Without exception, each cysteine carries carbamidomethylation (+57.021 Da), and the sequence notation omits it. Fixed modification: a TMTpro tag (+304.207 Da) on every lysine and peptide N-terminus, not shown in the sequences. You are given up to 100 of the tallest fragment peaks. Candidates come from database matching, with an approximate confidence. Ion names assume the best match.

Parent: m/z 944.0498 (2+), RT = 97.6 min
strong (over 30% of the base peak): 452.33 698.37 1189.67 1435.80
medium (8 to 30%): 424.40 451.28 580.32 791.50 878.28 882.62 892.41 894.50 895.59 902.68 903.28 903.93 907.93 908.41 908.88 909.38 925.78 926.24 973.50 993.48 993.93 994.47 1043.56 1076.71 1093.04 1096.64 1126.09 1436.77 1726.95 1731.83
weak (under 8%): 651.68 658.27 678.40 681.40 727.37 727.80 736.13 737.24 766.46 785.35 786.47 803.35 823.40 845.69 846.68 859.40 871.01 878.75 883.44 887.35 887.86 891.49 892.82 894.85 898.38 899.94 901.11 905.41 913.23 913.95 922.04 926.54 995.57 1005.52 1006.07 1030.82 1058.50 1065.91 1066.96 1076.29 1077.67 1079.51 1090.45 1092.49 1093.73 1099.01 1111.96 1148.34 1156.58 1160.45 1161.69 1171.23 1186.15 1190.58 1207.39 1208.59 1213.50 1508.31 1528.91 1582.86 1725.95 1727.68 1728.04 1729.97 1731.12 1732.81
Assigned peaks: 698.37 -> y6+ | 882.62 -> y8+ | 1096.64 -> y10+ | 1435.80 -> y13+ | 452.33 -> b1+ | 678.40 -> b3+ | 791.50 -> b4+ | 892.41 -> b5+ | 1005.52 -> b6+ | 1076.71 -> b7+ | 1189.67 -> b8+ | 681.40 -> y6-NH3+ | 1079.51 -> y10-NH3+ | 424.40 -> a1+ | 883.44 -> y8+ isotope | 1077.67 -> b7+ isotope | 1190.58 -> b8+ isotope | 1436.77 -> y13+ isotope
Rank 1: FPELTLAIPPSELR [secure]
Mods: only the fixed ones | Formula: C82[13C]7H144N18[15N]2O24 | Calculated monoisotopic mass: 1886.0838 Da | Mass error: +0.7 ppm | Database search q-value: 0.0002 | Source protein: Putative cytochrome P450 hydroxylase (KY5_3596, A0A291QAY8) | Residues: 370-383 | Order not shown by the fragments: P2-E3, P9-R14

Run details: The biological source of the sample is Streptomyces formicae. Recorded for this sample: material: whole-cell biomass; medium: SFM agar; time: 5 days growth. Enzyme: trypsin. Tandem mass spectra were obtained on Orbitrap Eclipse by means of CID fragmentation. Fragments were measured at unit resolution, so match them within 0.5 m/z.